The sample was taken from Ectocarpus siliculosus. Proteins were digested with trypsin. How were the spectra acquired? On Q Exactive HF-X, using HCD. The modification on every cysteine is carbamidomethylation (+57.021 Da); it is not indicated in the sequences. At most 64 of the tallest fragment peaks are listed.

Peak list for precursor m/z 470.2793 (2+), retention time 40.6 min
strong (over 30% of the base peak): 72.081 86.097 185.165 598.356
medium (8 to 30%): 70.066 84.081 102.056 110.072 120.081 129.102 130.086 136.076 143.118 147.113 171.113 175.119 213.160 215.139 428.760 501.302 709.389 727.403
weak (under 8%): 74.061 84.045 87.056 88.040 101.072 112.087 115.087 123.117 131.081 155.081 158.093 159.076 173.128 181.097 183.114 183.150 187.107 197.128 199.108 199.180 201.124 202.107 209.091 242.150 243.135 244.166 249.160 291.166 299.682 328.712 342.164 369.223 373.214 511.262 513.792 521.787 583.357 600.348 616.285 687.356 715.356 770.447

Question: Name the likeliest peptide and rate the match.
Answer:
- VIEPPLGSK	0.99

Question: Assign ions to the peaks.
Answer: 147.113 (y1); 291.166 (y3); 501.302 (y5); 598.356 (y6); 299.682 (y6(2+)); 727.403 (y7); 213.160 (b2); 129.102 (y1-H2O); 130.086 (y1-NH3); 242.150 (y5-H2O(2+)); 709.389 (y7-H2O); 185.165 (a2); 143.118 (int(LG-CO)); 171.113 (int(LG)); 215.139 (int(IE-CO)); 243.135 (int(IE)); 70.066 (imm P); 72.081 (imm V); 84.045 (imm E-H2O); 84.081 (imm K-NH3); 86.097 (imm L/I); 102.056 (imm E)

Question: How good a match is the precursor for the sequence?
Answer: The error is +0.4 ppm, given a calculated m/z of 470.2791.

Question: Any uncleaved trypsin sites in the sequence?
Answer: No missed cleavages.